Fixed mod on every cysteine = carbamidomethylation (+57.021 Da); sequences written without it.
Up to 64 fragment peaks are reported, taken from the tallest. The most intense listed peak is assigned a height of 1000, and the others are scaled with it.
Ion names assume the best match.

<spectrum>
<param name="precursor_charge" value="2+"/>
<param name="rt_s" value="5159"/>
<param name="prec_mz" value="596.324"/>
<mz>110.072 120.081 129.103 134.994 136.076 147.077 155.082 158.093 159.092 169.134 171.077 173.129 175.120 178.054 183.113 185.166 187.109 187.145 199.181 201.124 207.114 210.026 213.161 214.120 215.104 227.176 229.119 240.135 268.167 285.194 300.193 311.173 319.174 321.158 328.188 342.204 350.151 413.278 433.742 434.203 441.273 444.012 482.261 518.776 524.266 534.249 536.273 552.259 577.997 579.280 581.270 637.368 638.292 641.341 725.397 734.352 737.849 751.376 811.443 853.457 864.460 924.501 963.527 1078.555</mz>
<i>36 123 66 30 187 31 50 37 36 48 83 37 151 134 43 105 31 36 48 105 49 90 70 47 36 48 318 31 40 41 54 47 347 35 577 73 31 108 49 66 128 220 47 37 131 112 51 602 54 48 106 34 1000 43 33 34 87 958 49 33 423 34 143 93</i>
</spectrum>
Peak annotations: y(1) 175.120 | y(3) 319.174 | y(4) 434.203 | y(5) 581.270 | y(6) 638.292 | y(7) 751.376 | y(8) 864.460 | y(9) 963.527 | y(10) 1078.555 | b(2) 229.119 | b(3) 328.188 | b(4) 441.273 | y(1)-NH3 158.093 | y(7)-NH3 734.352 | a(2) 201.124 | a(3) 300.193 | a(4) 413.278 | int. VI-CO 185.166 | int. DV-CO 187.109 | int. IL-CO 199.181 | int. VI 213.161 | int. DV 215.104 | int. IL 227.176 | Imm-F 120.081
Matches:
  LDVILGFDGSR [0.99]
Formula: C53H86N14O17 | Cleavages seen: 9 of 10 | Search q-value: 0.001 | Source protein: Collagen alpha-3(VI) chain (COL6A3, P12111) | Protein's organism: Homo sapiens | Observed mass: 1190.633 Da | Termini: one end was not made by the enzyme | Order not shown by the fragments: G9-S10

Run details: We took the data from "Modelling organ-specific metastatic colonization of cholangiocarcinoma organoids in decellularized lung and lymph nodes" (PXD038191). Species sampled: Homo sapiens. The digest was prepared with trypsin. MS2 spectra: HCD, acquired on Orbitrap Fusion Lumos.